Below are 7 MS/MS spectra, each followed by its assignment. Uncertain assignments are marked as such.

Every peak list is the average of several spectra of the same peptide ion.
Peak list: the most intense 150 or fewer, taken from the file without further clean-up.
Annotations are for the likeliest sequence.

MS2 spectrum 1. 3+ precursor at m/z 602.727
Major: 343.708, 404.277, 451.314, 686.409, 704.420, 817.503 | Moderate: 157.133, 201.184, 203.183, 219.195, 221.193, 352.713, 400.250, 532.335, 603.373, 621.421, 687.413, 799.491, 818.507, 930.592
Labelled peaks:
ion	m/z
y1+ +K[iTRAQ8plex]	451.314
y3+ +GL	621.421
b1+ +[iTRAQ8plex]-V	404.277
b2+ +Q	532.335
b4+ +AT	704.420
b5+ +L	817.503
b6+ +L	930.592
b4-H2O+	686.409
b5-H2O+	799.491
b4-H2O+ isotope	687.413
b5+ isotope	818.507
Putative peptide: [iTRAQ8plex]-VQATLLALAGLK[iTRAQ8plex]
Match probability: 99%
Other possibilities: -
Formula: C69[13C]14H148N20[15N]2O21 | Intensity explained: 65% | Order taken from the database: A3-T4, A7-A9, G10-L11

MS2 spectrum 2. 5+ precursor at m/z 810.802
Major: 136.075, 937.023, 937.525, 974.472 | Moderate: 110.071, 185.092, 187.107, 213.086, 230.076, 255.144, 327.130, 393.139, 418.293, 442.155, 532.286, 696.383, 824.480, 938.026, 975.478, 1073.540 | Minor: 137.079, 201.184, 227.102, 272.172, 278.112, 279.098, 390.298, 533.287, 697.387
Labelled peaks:
ion	m/z
y2+ +PR	272.172
y4+ +PY	532.286
y17++	937.023
b1+ +[iTRAQ8plex]-I	418.293
b3+ +YD	696.383
b5+ +YD	974.472
b6+ +V	1073.540
y2-NH3+	255.144
a1+	390.298
int DP-CO	185.092
int DP	213.086
int PE	227.102
int ND	230.076
int YN	278.112
int YD	279.098
int PDN	327.130
int YND	393.139
int YDY	442.155
immonium H	110.071
immonium Y	136.075
immonium Y isotope	137.079
y4+ isotope	533.287
b3+ isotope	697.387
y17++ isotope	937.525
y17++ 2nd isotope	938.026
b5+ isotope	975.478
Putative peptide: [iTRAQ8plex]-IYDYDVYNDVGDPDNDPELARPVIGGLTHPYPR
Match probability: 60%
Other possibilities: -

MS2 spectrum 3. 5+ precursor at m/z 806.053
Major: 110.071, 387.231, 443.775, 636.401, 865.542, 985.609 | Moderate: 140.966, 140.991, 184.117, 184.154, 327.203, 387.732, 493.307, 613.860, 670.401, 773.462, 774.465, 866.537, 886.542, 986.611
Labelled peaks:
ion	m/z
y5+	865.542
b3+ +[iTRAQ8plex]-FAL	636.401
b4+ +H	773.462
b4++	387.231
b5+ +L	886.542
b5++	443.775
b6+ +V	985.609
b6++	493.307
b9++ +PSG	613.860
b10++ +I	670.401
immonium H	110.071
b4++ isotope	387.732
b4+ isotope	774.465
y5+ isotope	866.537
b6+ isotope	986.611
Putative peptide: [iTRAQ8plex]-FALHLVPSGILNEDTTC[Carbamidomethyl]VIGN[Deamidated]GVVVHLPGLFK[iTRAQ8plex]
Match probability: 50%
Other possibilities: [iTRAQ8plex]-FALHLVPSGILN[Deamidated]EDTTC[Carbamidomethyl]VIGNGVVVHLPGLFK[iTRAQ8plex], probability 10%

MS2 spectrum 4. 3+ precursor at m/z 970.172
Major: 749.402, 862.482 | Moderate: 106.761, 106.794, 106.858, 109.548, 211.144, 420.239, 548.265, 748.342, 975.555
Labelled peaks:
ion	m/z
y5+	548.265
y7+ +AE	748.342
b1+ +[iTRAQ8plex]-D	420.239
b4+ +VTE	749.402
b5+ +L	862.482
b6+ +I	975.555
int PL	211.144
Putative peptide: [iTRAQ8plex]-DVTELIGN[Deamidated]TPLVYLNNVAEGC[Carbamidomethyl]VGR
Match probability: 45%
Other possibilities: [iTRAQ8plex]-DVTELIGNTPLVYLN[Deamidated]NVAEGC[Carbamidomethyl]VGR, probability 25%; [iTRAQ8plex]-DVTELIGNTPLVYLNN[Deamidated]VAEGC[Carbamidomethyl]VGR, probability 20%

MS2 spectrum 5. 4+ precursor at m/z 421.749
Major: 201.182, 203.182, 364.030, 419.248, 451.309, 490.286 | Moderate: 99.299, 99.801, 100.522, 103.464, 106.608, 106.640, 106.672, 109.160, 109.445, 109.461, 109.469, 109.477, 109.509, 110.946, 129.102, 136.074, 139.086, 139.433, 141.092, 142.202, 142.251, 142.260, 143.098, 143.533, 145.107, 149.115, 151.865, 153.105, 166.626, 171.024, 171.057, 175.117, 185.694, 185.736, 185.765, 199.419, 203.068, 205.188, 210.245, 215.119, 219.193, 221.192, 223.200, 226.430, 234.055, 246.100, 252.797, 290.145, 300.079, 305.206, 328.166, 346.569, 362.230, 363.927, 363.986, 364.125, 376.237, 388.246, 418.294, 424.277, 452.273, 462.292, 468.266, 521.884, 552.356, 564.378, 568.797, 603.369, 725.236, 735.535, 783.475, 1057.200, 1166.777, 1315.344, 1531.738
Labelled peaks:
ion	m/z
y1+ +K[iTRAQ8plex]	451.309
y2+ +T	552.356
b1+ +[iTRAQ8plex]-G	362.230
b2+ +G	419.248
b3+ +A	490.286
b4+ +I	603.369
a3+	462.292
whole tag	305.206
Putative peptide: [iTRAQ8plex]-GGAIDDSVITK[iTRAQ8plex]
Match probability: 99%
Other possibilities: -
Formula: C59[13C]14H126N18[15N]2O24 | Intensity explained: 22% | Order taken from the database: D5-I9

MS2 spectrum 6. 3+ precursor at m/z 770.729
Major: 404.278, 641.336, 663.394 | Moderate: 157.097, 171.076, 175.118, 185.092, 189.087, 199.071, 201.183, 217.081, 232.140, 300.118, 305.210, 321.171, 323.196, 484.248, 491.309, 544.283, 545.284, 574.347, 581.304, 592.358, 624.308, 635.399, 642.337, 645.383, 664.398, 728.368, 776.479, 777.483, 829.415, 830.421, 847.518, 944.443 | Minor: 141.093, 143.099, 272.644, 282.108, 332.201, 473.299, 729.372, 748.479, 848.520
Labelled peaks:
ion	m/z
y1+ +R	175.118
y2+ +G	232.140
y5+ +PSQ	544.283
y5++	272.644
y6+ +P	641.336
y6++	321.171
y7+ +S	728.368
y8+ +T	829.415
y9+ +D	944.443
b1+ +[iTRAQ8plex]-V	404.278
b2+ +S	491.309
b3+ +T	592.358
b4+ +A	663.394
b5+ +I	776.479
b6+ +A	847.518
b2-H2O+	473.299
b3-H2O+	574.347
b4-H2O+	645.383
a4+	635.399
a5+	748.479
int SP-CO	157.097
int ST-H2O	171.076
int SP	185.092
int ST	189.087
int TD-H2O	199.071
int TD	217.081
whole tag	305.210
y5+ isotope	545.284
y6+ isotope	642.337
b4+ isotope	664.398
y7+ isotope	729.372
b5+ isotope	777.483
y8+ isotope	830.421
b6+ isotope	848.520
Putative peptide: [iTRAQ8plex]-VSTAIATDTTTDTSPPSQGR
Match probability: 99%
Other possibilities: -
Formula: C88[13C]7H160N27[15N]O38 | Intensity explained: 86% | Order taken from the database: T7-T11, P16-Q18

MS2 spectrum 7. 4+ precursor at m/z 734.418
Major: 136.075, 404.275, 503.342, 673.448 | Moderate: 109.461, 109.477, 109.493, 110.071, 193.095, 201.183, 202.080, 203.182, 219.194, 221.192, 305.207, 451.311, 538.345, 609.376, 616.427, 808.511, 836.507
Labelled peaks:
ion	m/z
y1+ +K[iTRAQ8plex]	451.311
y2+ +S	538.345
y3+ +A	609.376
b1+ +[iTRAQ8plex]-V	404.275
b2+ +V	503.342
b3+ +L	616.427
b4+ +G	673.448
b5+ +Y	836.507
a5+	808.511
int NS	202.080
immonium H	110.071
immonium Y	136.075
whole tag	305.207
Putative peptide: [iTRAQ8plex]-VVLGYLNSLVGVEHDQLNAASK[iTRAQ8plex]
Match probability: 90%
Other possibilities: -
Formula: C117[13C]14H216N34[15N]2O39 | Intensity explained: 73% | Order taken from the database: L6-A19

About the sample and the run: The analysed material came from Arabidopsis thaliana. The experiment used HCD for fragmentation.